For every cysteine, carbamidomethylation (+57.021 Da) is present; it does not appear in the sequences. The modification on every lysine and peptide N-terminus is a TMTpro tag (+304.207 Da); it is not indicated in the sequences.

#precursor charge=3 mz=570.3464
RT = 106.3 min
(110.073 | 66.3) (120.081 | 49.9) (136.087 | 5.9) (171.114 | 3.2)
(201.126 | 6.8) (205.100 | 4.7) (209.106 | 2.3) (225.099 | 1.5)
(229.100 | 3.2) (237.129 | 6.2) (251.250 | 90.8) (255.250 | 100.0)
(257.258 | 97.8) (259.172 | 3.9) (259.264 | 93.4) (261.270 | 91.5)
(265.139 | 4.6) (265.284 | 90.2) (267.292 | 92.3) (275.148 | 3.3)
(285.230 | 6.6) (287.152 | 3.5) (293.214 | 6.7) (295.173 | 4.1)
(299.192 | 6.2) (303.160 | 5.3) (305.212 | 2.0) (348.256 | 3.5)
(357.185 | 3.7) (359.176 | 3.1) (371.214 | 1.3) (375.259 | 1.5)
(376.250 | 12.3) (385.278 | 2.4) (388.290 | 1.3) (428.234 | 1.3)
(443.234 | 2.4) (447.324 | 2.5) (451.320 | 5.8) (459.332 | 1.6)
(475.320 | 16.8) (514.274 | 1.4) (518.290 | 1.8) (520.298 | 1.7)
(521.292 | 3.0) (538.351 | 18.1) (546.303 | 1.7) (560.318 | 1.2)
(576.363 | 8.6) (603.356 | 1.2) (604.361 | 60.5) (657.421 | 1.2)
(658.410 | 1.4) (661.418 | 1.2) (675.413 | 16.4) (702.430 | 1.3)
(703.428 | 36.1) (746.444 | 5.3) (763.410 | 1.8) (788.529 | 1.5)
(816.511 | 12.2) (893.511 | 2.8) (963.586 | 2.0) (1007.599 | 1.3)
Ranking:
#1 AVEVLFAHSK | firm
Elemental formula: C67[13C]14H131N15[15N]4O20; Calculated monoisotopic mass: 1708.0169 Da; Precursor error: +0.3 ppm; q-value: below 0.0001; Source protein: Ribosomal L1 domain-containing protein 1 (Rsl1d1, G3GWL7); Position in protein: 37-46; Order not fixed by the main ion series: none
Peaks accounted for:
m/z 110.073: imm H
m/z 120.081: imm F
m/z 305.212: tag ion
m/z 348.256: a1
m/z 376.250: b1
m/z 447.324: a2
m/z 451.320: y1
m/z 475.320: b2
m/z 538.351: y2
m/z 576.363: a3
m/z 604.361: b3
m/z 675.413: y3
m/z 703.428: b4
m/z 746.444: y4
m/z 816.511: b5
m/z 893.511: y5
m/z 963.586: b6

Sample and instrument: Sample source (organism): Cricetulus griseus. Sample conditions: run type: fraction series; strain: CHO-K1 GS; material: cells; extract: tryptic peptides, high pH reversed-phase fraction; fraction: fraction 4. Digestion of the proteins employed trypsin. Note that the instrument was timsTOF Pro.